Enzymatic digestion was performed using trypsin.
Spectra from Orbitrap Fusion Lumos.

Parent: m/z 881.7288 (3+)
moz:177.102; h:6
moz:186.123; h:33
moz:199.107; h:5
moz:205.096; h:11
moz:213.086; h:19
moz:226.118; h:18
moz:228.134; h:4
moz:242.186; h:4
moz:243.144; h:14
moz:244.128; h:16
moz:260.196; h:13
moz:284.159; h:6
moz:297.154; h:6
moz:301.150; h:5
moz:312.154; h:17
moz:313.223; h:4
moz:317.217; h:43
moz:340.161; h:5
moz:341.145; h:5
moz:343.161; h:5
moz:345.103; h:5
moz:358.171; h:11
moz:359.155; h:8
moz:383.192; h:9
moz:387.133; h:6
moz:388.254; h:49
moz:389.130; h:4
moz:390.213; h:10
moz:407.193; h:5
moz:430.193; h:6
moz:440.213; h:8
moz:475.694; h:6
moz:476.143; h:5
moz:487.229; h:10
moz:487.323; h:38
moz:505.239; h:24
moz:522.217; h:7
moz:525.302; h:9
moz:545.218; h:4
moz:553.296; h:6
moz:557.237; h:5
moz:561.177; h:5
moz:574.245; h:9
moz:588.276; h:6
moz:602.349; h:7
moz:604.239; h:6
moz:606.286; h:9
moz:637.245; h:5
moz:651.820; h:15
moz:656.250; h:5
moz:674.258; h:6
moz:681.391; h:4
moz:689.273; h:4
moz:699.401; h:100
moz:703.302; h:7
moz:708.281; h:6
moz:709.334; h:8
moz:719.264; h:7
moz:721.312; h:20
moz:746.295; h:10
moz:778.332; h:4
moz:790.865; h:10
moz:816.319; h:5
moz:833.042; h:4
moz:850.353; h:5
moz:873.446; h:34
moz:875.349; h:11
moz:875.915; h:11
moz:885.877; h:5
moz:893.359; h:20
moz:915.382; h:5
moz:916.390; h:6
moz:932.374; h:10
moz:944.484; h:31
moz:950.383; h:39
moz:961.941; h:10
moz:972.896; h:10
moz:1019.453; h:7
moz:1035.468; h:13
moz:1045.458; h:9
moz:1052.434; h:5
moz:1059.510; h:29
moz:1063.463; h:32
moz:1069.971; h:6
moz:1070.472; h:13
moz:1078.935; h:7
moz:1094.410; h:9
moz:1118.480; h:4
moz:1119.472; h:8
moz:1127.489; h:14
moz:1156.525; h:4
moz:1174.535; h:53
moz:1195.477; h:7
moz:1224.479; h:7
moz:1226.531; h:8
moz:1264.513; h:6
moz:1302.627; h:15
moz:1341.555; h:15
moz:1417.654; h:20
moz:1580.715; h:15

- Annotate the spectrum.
  177.102  a2
186.123  internal-GK
205.096  b2
213.086  internal-PD
228.134  internal-VAG
242.186  y2-18
243.144  internal-GGK
244.128  internal-KD
260.196  y2
301.150  internal-GKD
312.154  internal-PDV
317.217  y3
343.161  internal-GDGI
345.103  internal-DGDG
358.171  internal-GGKD
359.155  internal-DKD
383.192  internal-PDVA
387.133  internal-C[Propionamide]PD
388.254  y4
389.130  internal-DTDG
390.213  b4
407.193  internal-YDK
430.193  internal-KDDA
440.213  internal-PDVAG
475.694  b10^2
476.143  internal-DDAC[Propionamide]
487.229  b5-18
487.323  y5
505.239  b5
522.217  internal-YDKD
553.296  internal-PDVAGL
588.276  b6-18
602.349  y6
606.286  b6
651.820  y12^2
681.391  y7-18
699.401  y7
703.302  b7-18
709.334  y13^2
721.312  b7
778.332  b8
790.865  y14^2
850.353  b16^2
873.446  y8
875.349  b9-18
875.915  y16^2
885.877  b17^2
893.359  b9
932.374  b10-18
944.484  y9
950.383  b10
961.941  y18^2
972.896  b18^2
1019.453  y19^2
1035.468  a11
1045.458  b11-18
1059.510  y10
1063.463  b11
1069.971  y20^2
1070.472  y20^2+i
1078.935  b20^2
1118.480  y21-18^2
1119.472  b21-18^2
1127.489  y21^2
1156.525  y11-18
1174.535  y11
1226.531  b12
1302.627  y12
1341.555  b13
1417.654  y13
1580.715  y14

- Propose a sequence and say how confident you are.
  FGGKDTDGDGIYDKDDAC[Propionamide]PDVAGLK
Certainty: 90%

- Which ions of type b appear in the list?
  b2, b4, b5, b6, b7, b8, b9, b10, b11, b12, b13, b16, b17, b18 and b20.

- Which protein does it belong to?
  OmpA/MotB domain protein (Fjoh_0697, A5FM39), residues 216 to 240.

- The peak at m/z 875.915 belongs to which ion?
  Peak at m/z 875.915, assigned y16^2: the last 16 residues (GIYDKDDACPDVAGLK), charge 2+.